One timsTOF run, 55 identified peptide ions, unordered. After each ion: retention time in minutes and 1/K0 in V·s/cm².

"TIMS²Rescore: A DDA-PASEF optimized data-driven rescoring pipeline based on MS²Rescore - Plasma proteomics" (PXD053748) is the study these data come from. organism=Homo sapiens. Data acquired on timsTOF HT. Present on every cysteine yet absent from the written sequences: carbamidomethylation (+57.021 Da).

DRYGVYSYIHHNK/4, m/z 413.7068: 24.8 min, 1/K0 0.711
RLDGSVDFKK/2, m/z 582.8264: 16.2 min, 1/K0 0.908
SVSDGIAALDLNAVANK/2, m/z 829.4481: 49.7 min, 1/K0 1.180
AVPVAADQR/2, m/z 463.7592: 12.0 min, 1/K0 0.795
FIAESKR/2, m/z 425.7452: 7.5 min, 1/K0 0.781
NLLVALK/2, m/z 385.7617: 45.6 min, 1/K0 0.754
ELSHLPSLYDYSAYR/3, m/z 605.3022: 48.3 min, 1/K0 0.892
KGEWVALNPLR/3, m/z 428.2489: 47.1 min, 1/K0 0.763
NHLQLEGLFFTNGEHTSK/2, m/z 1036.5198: 48.2 min, 1/K0 1.266
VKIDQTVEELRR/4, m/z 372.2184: 31.1 min, 1/K0 0.720
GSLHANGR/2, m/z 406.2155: 1.3 min, 1/K0 0.760
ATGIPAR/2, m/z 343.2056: 10.1 min, 1/K0 0.717
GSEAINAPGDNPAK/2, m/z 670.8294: 17.1 min, 1/K0 0.943
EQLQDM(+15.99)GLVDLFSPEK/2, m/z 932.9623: 51.4 min, 1/K0 1.141
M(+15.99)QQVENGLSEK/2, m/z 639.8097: 12.9 min, 1/K0 0.945
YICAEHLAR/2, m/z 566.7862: 19.4 min, 1/K0 0.904
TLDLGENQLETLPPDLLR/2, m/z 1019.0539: 51.6 min, 1/K0 1.212
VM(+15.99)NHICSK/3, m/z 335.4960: 5.4 min, 1/K0 0.699
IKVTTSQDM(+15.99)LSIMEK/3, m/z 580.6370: 41.1 min, 1/K0 0.816
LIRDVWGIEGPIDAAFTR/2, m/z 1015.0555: 51.4 min, 1/K0 1.210
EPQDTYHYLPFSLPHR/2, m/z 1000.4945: 48.4 min, 1/K0 1.158
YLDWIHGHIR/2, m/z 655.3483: 44.3 min, 1/K0 0.993
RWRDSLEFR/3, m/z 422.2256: 29.9 min, 1/K0 0.755
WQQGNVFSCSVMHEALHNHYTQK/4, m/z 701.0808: 45.7 min, 1/K0 0.949
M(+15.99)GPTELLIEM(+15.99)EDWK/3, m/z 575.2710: 49.7 min, 1/K0 0.839
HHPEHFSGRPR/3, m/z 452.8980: 5.3 min, 1/K0 0.784
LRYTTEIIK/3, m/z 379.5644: 30.9 min, 1/K0 0.742
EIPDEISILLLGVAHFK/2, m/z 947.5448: 52.5 min, 1/K0 1.252
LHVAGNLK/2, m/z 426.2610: 13.9 min, 1/K0 0.788
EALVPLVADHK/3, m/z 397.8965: 40.1 min, 1/K0 0.757
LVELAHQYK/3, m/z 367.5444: 22.3 min, 1/K0 0.733
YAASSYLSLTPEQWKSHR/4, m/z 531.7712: 46.4 min, 1/K0 0.827
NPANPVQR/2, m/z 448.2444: 9.2 min, 1/K0 0.795
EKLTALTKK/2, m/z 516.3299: 9.9 min, 1/K0 0.845
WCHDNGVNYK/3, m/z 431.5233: 13.6 min, 1/K0 0.744
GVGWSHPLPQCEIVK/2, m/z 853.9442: 44.9 min, 1/K0 1.089
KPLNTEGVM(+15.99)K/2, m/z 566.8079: 8.6 min, 1/K0 0.884
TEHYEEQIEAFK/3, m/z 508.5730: 34.4 min, 1/K0 0.800
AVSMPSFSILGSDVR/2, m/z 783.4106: 51.4 min, 1/K0 1.082
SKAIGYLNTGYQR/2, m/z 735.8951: 27.9 min, 1/K0 1.016
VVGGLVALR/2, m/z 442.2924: 43.1 min, 1/K0 0.804
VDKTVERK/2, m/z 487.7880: 2.9 min, 1/K0 0.828
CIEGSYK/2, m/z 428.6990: 9.6 min, 1/K0 0.785
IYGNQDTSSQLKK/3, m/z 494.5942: 12.2 min, 1/K0 0.785
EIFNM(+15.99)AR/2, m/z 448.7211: 20.7 min, 1/K0 0.803
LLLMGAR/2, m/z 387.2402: 40.2 min, 1/K0 0.750
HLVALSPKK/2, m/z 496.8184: 12.6 min, 1/K0 0.857
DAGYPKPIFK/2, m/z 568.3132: 33.8 min, 1/K0 0.920
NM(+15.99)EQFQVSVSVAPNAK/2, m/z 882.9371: 44.0 min, 1/K0 1.097
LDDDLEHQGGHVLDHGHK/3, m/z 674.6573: 20.9 min, 1/K0 0.886
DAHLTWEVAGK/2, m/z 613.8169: 37.1 min, 1/K0 0.925
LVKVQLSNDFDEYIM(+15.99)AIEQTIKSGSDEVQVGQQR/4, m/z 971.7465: 52.1 min, 1/K0 1.011
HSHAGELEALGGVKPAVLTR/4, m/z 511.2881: 42.0 min, 1/K0 0.877
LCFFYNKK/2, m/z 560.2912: 36.3 min, 1/K0 0.894
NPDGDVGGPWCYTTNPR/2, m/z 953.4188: 43.6 min, 1/K0 1.110